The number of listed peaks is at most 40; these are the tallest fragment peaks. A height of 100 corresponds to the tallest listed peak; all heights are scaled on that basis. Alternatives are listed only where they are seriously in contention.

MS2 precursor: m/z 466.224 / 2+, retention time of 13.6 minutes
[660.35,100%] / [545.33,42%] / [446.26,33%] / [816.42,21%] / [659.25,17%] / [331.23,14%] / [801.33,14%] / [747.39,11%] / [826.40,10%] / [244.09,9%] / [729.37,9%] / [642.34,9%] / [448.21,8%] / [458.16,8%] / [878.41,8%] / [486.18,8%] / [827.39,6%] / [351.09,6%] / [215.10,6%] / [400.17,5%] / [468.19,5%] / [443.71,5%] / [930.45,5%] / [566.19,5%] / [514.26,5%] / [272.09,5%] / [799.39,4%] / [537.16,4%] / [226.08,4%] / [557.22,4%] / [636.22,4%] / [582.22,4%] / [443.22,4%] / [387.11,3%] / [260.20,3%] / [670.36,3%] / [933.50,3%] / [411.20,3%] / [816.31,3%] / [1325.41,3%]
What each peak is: y2 (260.20); y3 (331.23); y4 (446.26); y5 (545.33); y6 (660.35); y7 (747.39); b3 (272.09); b4 (387.11); b5 (486.18); y6-H2O (642.34); y7-H2O (729.37); y8-H2O (816.42); internal DV (215.10)
Interpretation: N(-nh3)SSDVDAIK (prob. 75%)
Precursor neutral mass: 930.433 Da

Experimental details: The sample was sourced from Flavobacterium johnsoniae. Digestion enzyme: trypsin. Measurements were performed with timsTOF Pro as the instrument.